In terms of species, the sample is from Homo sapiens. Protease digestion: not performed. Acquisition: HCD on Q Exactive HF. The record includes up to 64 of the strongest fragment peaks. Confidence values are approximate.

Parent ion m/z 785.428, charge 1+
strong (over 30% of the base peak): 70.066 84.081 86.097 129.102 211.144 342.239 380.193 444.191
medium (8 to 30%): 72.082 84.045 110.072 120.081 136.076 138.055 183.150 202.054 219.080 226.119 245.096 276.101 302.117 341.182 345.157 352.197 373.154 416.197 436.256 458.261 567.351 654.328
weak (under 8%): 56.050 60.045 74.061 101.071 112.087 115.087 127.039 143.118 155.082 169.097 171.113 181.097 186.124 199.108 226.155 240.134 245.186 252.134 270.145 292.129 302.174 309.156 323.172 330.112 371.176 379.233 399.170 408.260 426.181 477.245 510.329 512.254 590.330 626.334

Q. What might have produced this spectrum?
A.
* AM[Oxidation]GPAPLI 99%

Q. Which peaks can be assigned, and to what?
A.
* 70.066 = immonium P
* 86.097 = immonium L/I
* 155.082 = b2-CH4SO
* 219.080 = b2
* 226.119 = int. GPA
* 245.186 = y2
* 276.101 = b3
* 302.117 = int. M[Oxidation]GP
* 309.156 = b4-CH4SO
* 323.172 = int. GPAP
* 342.239 = y3
* 345.157 = a4
* 373.154 = b4
* 379.233 = int. PAPL
* 380.193 = b5-CH4SO
* 416.197 = a5
* 426.181 = b5-H2O
* 444.191 = b5
* 477.245 = b6-CH4SO
* 510.329 = y5
* 567.351 = y6
* 590.330 = b7-CH4SO
* 626.334 = a7
* 654.328 = b7

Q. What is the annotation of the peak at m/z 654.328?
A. m/z: 654.328 | Ion: b7 | Description: the first 7 residues (AMGPAPL), charge 1+

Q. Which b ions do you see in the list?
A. b2, b3, b4, b5 and b7.

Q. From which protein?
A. DNA-binding protein SATB1 (SATB1, Q01826), residues 457 to 464.

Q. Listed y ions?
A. y2, y3, y5 and y6.